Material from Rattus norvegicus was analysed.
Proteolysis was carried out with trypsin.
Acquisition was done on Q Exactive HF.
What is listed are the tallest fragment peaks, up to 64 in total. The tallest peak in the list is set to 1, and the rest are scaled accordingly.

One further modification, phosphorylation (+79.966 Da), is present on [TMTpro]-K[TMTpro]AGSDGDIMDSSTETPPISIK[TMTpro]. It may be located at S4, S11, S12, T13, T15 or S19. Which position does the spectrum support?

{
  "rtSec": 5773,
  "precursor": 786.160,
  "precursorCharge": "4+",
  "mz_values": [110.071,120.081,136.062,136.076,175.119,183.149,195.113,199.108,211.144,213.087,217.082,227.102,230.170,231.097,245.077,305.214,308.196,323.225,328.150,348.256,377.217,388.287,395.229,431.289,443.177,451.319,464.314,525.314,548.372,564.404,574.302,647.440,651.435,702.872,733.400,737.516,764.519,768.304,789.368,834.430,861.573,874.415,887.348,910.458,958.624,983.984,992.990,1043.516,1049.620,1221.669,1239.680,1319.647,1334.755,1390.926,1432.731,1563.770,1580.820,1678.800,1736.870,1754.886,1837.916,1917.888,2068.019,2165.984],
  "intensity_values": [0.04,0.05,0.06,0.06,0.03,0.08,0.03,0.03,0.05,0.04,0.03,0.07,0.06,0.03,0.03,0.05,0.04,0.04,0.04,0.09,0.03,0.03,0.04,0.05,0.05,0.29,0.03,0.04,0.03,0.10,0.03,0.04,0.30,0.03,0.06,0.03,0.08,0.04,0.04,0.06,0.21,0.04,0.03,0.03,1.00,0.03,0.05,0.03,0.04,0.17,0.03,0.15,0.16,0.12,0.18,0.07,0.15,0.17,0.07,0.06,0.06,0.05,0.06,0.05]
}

The site is S4, that is, [TMTpro]-K[TMTpro]AGS[Phospho]DGDIMDSSTETPPISIK[TMTpro]. b7 at 1319.647, b8 at 1432.731 and b10 at 1678.800 can be matched with the modification on S4, but not with it on S11. It is S4, and not S12, that fits b7 at 1319.647, b8 at 1432.731 and b10 at 1678.800. b7 at 1319.647, b8 at 1432.731 and b10 at 1678.800 will fit S4 but will not fit T13.

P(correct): 99%
What each peak is: internal-PI-CO (183.149), internal-PP (195.113), internal-TP (199.108), internal-PI (211.144), internal-TE-H2O (213.087), internal-TE (231.097), cleaved tag (305.214), internal-PPI (308.196), internal-ETP (328.150), internal-PPIS (395.229), y5²⁺ (431.289), y1 (451.319), b5-H3PO4²⁺ (525.314), y2 (564.404), b5²⁺ (574.302), y3 (651.435), b9-H3PO4²⁺ (733.400), b1 (737.516), y4 (764.519), b11-H3PO4²⁺ (834.430), y5 (861.573), b11-H2O²⁺ (874.415), y6 (958.624), b14-H3PO4²⁺ (992.990), b15-H3PO4²⁺ (1043.516), b5-H3PO4 (1049.620), b7-H3PO4 (1221.669), b7 (1319.647), b8-H3PO4 (1334.755), b8 (1432.731), b9 (1563.770), b10-H3PO4 (1580.820), b10 (1678.800), b12-H3PO4 (1754.886), b15-H2O (2165.984)